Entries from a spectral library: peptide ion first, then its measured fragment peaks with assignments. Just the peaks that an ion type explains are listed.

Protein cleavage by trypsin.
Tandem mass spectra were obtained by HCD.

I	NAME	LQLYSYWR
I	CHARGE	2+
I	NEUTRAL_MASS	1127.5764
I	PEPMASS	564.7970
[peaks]
136.076=26 = Imm-Y
158.093=4 = y1-NH3
159.092=10 = Imm-W
175.120=20 = y1
214.155=9 = a2
223.109=2 = internal YS-CO
224.141=3 = b2-H2O
225.124=21 = b2-NH3
242.151=60 = b2
249.161=4 = internal LY-CO
251.104=3 = internal YS
277.158=2 = internal LY
344.172=14 = y2-NH3
350.149=2 = internal YW
355.235=6 = b3
361.198=6 = y2
364.189=3 = internal LYS
499.250=11 = y7-H2O 2+
507.234=3 = y3-NH3
524.265=7 = y3
594.272=3 = y4-NH3
611.295=32 = y4
756.350=3 = y5-H2O
757.338=3 = y5-NH3
774.358=61 = y5
869.433=3 = y6-H2O
870.423=3 = y6-NH3
887.443=100 = y6
998.477=17 = y7-NH3
1015.509=8 = y7
END
Match confidence: almost certain

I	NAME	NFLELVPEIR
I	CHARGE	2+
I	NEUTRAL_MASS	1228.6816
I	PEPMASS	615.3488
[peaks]
120.081=67 = Imm-F
175.119=24 = y1
234.124=100 = a2
262.119=38 = b2
288.204=35 = y2
375.203=31 = b3
497.272=19 = y4-NH3
504.250=9 = b4
514.300=64 = y4
613.369=35 = y5
726.454=54 = y6
837.486=10 = y7-H2O
855.495=81 = y7
968.578=74 = y8
END
Match confidence: almost certain

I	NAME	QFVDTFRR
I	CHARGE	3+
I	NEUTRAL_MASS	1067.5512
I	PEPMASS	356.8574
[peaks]
112.087=14 = Imm-R-NH3
120.081=89 = Imm-F
158.093=5 = y1-NH3
175.119=45 = y1
187.110=5 = internal VD-CO
215.102=4 = internal VD
239.648=4 = y3 2+
248.142=4 = a2
258.125=13 = b2-H2O
259.109=3 = b2-NH3
281.169=3 = y4-H2O 2+
281.660=7 = y4-NH3 2+
290.173=100 = y4 2+
314.194=6 = y2-NH3
338.681=5 = y5-H2O 2+
339.171=8 = y5-NH3 2+
347.686=60 = y5 2+
350.855=29 = precursor-H2O 3+
397.220=72 = y6 2+
447.728=3 = b7 2+
461.263=17 = y3-NH3
470.756=16 = y7 2+
472.218=13 = b4-H2O
562.312=9 = y4-NH3
579.334=3 = y4
677.340=14 = y5-NH3
694.365=5 = y5
END
Match confidence: almost certain

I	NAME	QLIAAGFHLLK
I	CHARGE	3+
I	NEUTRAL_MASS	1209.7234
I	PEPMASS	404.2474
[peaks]
110.072=52 = Imm-H
115.087=26 = internal AA-CO
120.081=100 = Imm-F
129.066=10 = internal AG
129.103=35 = y1-H2O
130.087=35 = y1-NH3
143.082=11 = internal AA
147.113=46 = y1
157.134=17 = internal IA-CO
185.129=11 = internal IA
187.145=12 = y3 2+
214.155=16 = a2
224.140=17 = b2-H2O
251.151=12 = internal HL
255.674=12 = y4 2+
260.198=9 = y2
337.224=8 = b3-H2O
342.157=17 = internal GFH
357.719=16 = y6 2+
373.283=9 = y3
393.240=20 = y7 2+
408.262=14 = b4-H2O
410.727=15 = b8-H2O 2+
413.194=9 = internal AGFH
428.757=6 = y8 2+
455.241=18 = internal GFHL
510.344=12 = y4
536.322=13 = b6-H2O
683.389=13 = b7-H2O
714.433=29 = y6
785.469=22 = y7
856.509=14 = y8
END
Match confidence: almost certain

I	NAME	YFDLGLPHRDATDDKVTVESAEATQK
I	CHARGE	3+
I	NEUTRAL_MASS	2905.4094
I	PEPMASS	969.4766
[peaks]
120.081=25 = Imm-F
129.102=59 = y1-H2O
130.086=17 = y1-NH3
136.076=82 = Imm-Y
147.113=23 = y1
173.129=9 = internal VT-CO
201.124=12 = internal VT
230.115=10 = internal TQ
257.162=15 = y2-H2O
258.146=26 = y2-NH3
275.172=13 = y2
283.144=64 = a2
286.142=14 = internal DLG
311.139=23 = b2
376.221=34 = y3
426.167=78 = b3
429.245=11 = y4-H2O
447.257=32 = y4
559.274=9 = y5-NH3
568.280=9 = a5
576.302=15 = y5
596.275=37 = b5
645.854=9 = y12 2+
647.340=16 = y6
681.362=11 = a6
709.363=20 = b6
734.368=40 = y7
751.367=13 = b13 2+
808.871=27 = b14 2+
845.397=10 = y8-H2O
863.415=59 = y8
872.921=46 = b15 2+
913.449=45 = b16-H2O 2+
922.458=46 = b16 2+
962.477=45 = y9
972.977=20 = b17 2+
1022.506=8 = b18 2+
1063.528=100 = y10
1078.513=13 = b19-NH3 2+
1090.537=12 = y20-H2O 2+
1099.542=69 = y20 2+
1162.595=39 = y11
1184.583=24 = y22 2+
1214.596=12 = b10
1230.581=9 = b22 2+
1290.666=12 = y12
1298.646=10 = y24 2+
1299.152=18 = y24 2+ 13C
1307.620=8 = b24-H2O 2+
1405.726=9 = y13
1501.703=25 = b13
1616.743=25 = b14
END
Match confidence: almost certain